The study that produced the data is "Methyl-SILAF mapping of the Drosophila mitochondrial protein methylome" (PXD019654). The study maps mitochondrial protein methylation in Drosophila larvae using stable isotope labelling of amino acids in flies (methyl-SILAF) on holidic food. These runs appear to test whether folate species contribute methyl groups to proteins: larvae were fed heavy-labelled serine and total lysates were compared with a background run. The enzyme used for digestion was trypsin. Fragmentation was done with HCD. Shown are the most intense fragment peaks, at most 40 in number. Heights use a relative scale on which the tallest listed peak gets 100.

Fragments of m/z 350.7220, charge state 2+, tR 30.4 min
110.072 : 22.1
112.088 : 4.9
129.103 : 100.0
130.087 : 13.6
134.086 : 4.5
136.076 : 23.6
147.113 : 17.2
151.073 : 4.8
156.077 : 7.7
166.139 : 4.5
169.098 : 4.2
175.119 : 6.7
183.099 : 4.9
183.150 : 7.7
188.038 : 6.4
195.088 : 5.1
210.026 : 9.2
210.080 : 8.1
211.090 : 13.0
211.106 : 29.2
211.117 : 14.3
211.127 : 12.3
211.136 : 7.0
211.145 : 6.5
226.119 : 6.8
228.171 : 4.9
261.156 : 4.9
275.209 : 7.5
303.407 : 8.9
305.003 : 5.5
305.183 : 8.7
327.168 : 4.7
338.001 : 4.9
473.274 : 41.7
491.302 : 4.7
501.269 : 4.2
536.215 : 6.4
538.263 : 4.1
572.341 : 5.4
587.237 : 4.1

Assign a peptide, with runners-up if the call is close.
1. KVPATGK: probable, 95%

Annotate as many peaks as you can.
{"y1-H2O": 129.10, "y1-NH3": 130.09, "y1": 147.11, "b2-NH3": 211.15, "b2": 228.17, "y3": 305.18, "internal PATG": 327.17, "y5": 473.27, "y6": 572.34}